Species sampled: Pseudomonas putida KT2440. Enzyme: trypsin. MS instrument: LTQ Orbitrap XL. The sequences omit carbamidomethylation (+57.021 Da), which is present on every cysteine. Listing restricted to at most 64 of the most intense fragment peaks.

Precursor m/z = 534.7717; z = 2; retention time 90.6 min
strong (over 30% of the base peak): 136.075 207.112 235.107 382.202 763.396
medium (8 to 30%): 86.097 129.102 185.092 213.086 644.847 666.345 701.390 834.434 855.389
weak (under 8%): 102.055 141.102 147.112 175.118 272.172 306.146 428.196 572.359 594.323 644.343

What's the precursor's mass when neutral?
It is 1067.529 Da, since (m/z − 1.00728) × 2 gives that value.

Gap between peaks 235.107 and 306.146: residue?
The spacing of 71.039 matches alanine (A), whose residue mass is 71.037.

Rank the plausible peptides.
AYAPYENLK
Match confidence: highly likely, 95%

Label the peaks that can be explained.
ion	m/z
y1	147.11
y5	666.35
y6	763.40
y6 2+	382.20
y7	834.43
b2	235.11
b3	306.15
y1-H2O	129.10
a2	207.11
immonium L/I	86.10
immonium E	102.06
immonium Y	136.08

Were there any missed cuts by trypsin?
Missed cleavages: none.

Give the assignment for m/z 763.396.
You are looking at y6 at m/z 763.396, which corresponds to the last 6 residues (PYENLK), charge 1+.